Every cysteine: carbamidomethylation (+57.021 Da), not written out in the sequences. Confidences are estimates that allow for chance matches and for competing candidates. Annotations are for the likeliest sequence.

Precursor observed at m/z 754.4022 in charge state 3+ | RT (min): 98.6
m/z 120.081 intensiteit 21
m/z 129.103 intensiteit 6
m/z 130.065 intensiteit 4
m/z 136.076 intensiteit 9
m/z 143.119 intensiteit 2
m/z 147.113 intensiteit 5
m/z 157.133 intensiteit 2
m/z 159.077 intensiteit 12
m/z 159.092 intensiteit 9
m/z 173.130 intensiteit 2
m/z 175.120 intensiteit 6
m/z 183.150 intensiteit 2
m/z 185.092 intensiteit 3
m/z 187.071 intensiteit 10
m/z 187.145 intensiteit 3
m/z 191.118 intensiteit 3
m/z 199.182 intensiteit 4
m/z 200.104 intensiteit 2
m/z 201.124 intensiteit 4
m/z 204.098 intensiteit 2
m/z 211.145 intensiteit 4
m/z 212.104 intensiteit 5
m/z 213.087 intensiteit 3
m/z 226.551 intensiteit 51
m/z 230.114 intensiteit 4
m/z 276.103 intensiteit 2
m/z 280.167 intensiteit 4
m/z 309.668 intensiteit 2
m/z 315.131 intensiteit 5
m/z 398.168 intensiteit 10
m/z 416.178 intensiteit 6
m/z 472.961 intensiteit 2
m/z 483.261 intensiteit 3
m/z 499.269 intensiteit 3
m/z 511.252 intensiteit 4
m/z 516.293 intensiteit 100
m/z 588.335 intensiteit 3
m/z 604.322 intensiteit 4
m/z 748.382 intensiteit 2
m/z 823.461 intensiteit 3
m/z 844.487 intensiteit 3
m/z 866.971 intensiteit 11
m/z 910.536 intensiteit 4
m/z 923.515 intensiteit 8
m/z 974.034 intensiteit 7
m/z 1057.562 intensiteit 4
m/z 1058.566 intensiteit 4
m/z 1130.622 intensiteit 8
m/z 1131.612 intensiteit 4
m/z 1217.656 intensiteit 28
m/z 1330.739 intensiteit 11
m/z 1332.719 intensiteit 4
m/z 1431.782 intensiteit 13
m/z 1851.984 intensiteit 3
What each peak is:
175.120: y1 +R
516.293: y4 +PPF
823.461: y14^2+
866.971: y15^2+ +S
923.515: y16^2+ +L
974.034: y17^2+ +T
187.071: b2 +DA
315.131: b3 +Q
416.178: b4 +T
499.269: y4-17
398.168: b4-18
511.252: b5-18
159.077: a2
173.130: LS-28 internal
185.092: DP-28 internal
200.104: AQ internal
201.124: LS internal
212.104: QT-18 internal
213.087: DP internal
230.114: QT internal
120.081: imm F
136.076: imm Y
Peptide: DAQTLSGYVLEALRLDPPFR
Certainty: 90%
Other possibilities: -
Mods: none
Theoretical neutral mass: 2260.1852 Da
Mass error: -0.2 ppm
Intensity explained: 54%
Measured neutral mass: 2260.185 Da

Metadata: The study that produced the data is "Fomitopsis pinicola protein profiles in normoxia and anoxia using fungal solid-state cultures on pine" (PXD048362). Sample organism: Fomitopsis pinicola. Protease for the digest: trypsin. Acquisition instrument: Orbitrap Exploris 480.